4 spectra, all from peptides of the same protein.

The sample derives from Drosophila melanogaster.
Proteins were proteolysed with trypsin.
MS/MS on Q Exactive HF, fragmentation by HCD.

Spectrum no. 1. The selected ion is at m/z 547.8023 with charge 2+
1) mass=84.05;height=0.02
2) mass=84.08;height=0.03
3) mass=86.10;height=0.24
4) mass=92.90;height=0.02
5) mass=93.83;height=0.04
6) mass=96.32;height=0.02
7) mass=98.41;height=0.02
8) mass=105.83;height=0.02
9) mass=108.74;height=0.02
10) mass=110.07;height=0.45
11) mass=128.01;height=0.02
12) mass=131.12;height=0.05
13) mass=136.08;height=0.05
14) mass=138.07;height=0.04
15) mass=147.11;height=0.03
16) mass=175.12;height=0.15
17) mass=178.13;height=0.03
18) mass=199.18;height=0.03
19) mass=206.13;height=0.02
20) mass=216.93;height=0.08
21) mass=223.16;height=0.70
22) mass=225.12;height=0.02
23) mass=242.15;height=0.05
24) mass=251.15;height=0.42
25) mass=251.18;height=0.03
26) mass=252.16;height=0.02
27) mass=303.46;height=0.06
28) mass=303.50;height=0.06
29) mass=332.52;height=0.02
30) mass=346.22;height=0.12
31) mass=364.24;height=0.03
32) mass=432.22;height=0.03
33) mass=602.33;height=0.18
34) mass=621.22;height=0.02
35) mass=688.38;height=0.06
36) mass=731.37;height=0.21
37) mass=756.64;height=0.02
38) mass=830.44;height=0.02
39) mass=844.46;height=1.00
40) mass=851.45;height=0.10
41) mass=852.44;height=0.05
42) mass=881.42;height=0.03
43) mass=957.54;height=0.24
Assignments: Imm-E-H2O at 84.05, Imm-L/I at 86.10, Imm-H at 110.07, y1 at 175.12, a2 at 223.16, int(GIA) at 242.15, b2 at 251.15, b3-H2O at 346.22, b3 at 364.24, y4 at 432.22, y6 at 602.33, y7 at 731.37, y8 at 844.46, y9 at 957.54
Ranking:
1. HILEGIAADR (secure, 99%)

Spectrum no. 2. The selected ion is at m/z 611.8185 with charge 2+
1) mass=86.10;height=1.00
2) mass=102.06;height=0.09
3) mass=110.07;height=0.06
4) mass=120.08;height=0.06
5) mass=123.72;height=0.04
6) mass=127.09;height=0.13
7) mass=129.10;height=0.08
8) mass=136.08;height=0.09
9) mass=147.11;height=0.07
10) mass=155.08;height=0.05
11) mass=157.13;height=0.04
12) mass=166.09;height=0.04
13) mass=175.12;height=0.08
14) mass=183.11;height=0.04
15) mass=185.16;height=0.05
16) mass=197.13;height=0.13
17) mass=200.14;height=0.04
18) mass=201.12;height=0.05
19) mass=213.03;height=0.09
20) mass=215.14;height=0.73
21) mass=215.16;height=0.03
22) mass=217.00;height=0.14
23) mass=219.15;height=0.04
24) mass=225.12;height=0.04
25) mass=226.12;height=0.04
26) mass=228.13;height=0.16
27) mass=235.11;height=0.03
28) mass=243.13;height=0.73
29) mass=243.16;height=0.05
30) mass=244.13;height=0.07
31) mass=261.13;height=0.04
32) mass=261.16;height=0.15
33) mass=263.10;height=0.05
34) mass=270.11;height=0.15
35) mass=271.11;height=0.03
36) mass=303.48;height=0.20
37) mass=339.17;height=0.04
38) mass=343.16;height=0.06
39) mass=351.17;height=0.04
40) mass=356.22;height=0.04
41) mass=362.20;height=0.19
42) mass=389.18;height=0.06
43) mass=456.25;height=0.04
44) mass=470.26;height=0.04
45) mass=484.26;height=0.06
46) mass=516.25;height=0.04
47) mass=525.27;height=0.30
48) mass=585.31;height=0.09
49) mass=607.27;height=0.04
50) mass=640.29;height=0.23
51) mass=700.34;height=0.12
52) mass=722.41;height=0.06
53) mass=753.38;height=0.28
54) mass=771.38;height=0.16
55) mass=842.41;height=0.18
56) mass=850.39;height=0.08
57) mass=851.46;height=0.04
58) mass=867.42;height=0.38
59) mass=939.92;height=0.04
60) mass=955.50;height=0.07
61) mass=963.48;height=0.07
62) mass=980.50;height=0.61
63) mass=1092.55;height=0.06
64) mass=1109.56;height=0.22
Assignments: Imm-L/I at 86.10, Imm-E at 102.06, y1-H2O at 129.10, Imm-Y at 136.08, y1 at 147.11, int(LN-CO) at 200.14, a2 at 215.14, b2-H2O at 225.12, int(LN) at 228.13, b2 at 243.13, y2-NH3 at 244.13, y2 at 261.16, int(NLD) at 343.16, b3 at 356.22, y3 at 362.20, int(LNLD) at 456.25, b4 at 470.26, y4 at 525.27, y5 at 640.29, y6 at 753.38, y7-NH3 at 850.39, y7 at 867.42, y8-NH3 at 963.48, y8 at 980.50, y9 at 1109.56
Ranking:
1. IELNLDYTNK (secure, 99%)

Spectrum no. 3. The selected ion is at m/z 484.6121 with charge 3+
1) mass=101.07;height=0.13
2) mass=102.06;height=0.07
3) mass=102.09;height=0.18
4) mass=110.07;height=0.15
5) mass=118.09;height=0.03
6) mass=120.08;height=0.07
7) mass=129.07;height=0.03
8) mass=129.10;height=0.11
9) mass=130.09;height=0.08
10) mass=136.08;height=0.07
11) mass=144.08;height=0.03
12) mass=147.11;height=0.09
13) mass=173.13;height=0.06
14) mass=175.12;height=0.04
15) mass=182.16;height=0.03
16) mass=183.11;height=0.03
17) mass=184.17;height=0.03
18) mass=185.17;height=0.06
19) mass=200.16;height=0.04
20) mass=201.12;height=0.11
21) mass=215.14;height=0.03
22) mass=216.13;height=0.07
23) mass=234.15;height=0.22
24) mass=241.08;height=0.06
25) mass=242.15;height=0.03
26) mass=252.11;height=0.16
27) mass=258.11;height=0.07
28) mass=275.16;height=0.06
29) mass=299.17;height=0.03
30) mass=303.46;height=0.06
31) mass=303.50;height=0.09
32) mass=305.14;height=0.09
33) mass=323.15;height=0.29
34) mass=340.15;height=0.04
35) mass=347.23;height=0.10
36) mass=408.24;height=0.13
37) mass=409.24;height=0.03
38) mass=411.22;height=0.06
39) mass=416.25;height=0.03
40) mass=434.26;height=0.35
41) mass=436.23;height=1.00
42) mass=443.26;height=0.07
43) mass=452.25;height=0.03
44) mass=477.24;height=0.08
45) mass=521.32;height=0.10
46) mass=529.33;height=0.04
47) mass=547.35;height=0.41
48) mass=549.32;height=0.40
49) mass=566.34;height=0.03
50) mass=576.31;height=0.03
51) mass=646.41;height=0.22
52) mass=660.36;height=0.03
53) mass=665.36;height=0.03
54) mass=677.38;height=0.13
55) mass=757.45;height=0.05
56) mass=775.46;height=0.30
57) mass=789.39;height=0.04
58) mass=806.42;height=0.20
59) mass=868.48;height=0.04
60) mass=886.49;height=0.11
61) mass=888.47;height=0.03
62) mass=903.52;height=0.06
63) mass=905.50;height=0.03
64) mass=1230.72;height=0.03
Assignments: Imm-Q at 101.07, Imm-E at 102.06, Imm-H at 110.07, y1-H2O at 129.10, y1-NH3 at 130.09, y1 at 147.11, int(LS-CO) at 173.13, int(LS-H2O) at 183.11, int(LS) at 201.12, y2-H2O at 216.13, y2 at 234.15, int(IQ) at 242.15, b2 at 252.11, int(QE) at 258.11, b5²⁺ at 275.16, int(NAL) at 299.17, b3-H2O at 305.14, b3 at 323.15, y3 at 347.23, a4 at 408.24, y4-H2O at 416.25, y4 at 434.26, b4 at 436.23, y8-H2O²⁺ at 443.26, a5 at 521.32, y5-H2O at 529.33, y5 at 547.35, b5 at 549.32, y6 at 646.41, b6 at 677.38, y7-H2O at 757.45, y7 at 775.46, b7-NH3 at 789.39, b7 at 806.42, y8-NH3 at 886.49, y8 at 903.52
Ranking:
1. HNALIQEVLSLSK (secure, 99%)

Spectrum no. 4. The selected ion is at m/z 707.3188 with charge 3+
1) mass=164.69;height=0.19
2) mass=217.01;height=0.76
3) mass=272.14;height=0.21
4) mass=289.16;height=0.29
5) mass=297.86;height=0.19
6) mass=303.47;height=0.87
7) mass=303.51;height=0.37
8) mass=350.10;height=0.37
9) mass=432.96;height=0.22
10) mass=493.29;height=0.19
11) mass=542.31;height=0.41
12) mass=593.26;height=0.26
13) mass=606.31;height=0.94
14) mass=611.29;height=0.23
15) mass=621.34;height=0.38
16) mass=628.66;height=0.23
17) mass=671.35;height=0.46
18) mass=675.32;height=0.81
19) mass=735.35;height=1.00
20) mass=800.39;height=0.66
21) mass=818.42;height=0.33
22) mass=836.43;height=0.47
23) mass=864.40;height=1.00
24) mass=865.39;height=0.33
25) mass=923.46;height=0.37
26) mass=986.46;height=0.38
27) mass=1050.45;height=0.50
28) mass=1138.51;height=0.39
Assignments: y2-NH3 at 272.14, y2 at 289.16, int(SM[+15.9949]D) at 350.10, y5-CH4SO at 542.31, b10²⁺ at 593.26, y5 at 606.31, b5 at 621.34, y6-CH4SO at 671.35, y6 at 735.35, y7-CH4SO at 800.39, b7-H2O at 818.42, b7 at 836.43, y7 at 864.40, b8 at 923.46, y9-CH4SO at 986.46, y9 at 1050.45
Ranking:
1. LIHEQSQSM[+15.9949]DAEEGM[+15.9949]INR (secure, 99%)

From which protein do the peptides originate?
Cullin-2 (Cul2, Q9V9R2).

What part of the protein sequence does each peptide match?
HILEGIAADR (170-179), LIHEQSQSMDAEEGMINR (455-472), IELNLDYTNK (646-655), HNALIQEVLSLSK (704-716).

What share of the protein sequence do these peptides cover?
The sequence coverage is 51 of 753 residues, equal to 7%.